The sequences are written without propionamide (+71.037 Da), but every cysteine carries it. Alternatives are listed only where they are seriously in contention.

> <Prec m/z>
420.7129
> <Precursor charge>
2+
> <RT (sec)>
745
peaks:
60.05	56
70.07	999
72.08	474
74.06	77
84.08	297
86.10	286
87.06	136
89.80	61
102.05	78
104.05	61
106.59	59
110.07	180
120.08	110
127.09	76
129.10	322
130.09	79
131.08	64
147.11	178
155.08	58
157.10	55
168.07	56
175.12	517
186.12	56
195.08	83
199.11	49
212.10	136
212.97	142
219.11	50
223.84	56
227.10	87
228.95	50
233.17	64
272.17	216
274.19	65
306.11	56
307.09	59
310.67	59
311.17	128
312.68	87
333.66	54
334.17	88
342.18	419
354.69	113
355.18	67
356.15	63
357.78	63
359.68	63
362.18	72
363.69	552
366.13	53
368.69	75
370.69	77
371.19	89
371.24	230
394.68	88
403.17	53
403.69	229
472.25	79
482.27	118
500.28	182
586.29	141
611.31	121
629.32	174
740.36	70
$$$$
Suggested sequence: NPEEPVR
Conf.: 99%
Mods: none
Formula: C35H57N11O13
Monoisotopic mass: 839.4137 Da
Precursor mass error: -3.0 ppm
Cleavages seen: 6 of 6
Protein match: Solute carrier family 12 member 3 (SLC12A3, F1MD59)
Protein's organism: Bos taurus
Neutral mass: 839.411 Da
Order not fixed by the main ion series: none
Assigned peaks:
y1 175.12
y2 274.19
y3 371.24
y4 500.28
y5 629.32
y6 2+ 363.69
b2 212.10
y4-H2O 482.27
y5-H2O 611.31
y6-H2O 2+ 354.69
y6-NH3 2+ 355.18
b2-NH3 195.08
a1 87.06
int PE-CO 199.11
int PE 227.10
int PEE 356.15
Imm-P 70.07
Imm-V 72.08
Imm-E 102.05

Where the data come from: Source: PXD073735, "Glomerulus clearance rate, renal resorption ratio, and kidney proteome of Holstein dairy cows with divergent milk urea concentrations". organism=Bos taurus. Conditions of this sample: strain: German Holstein; material: kidney cortex and medulla; medium: total mixed ration, 15% crude protein. The digest was prepared with trypsin. The peptides were measured on Q Exactive HF.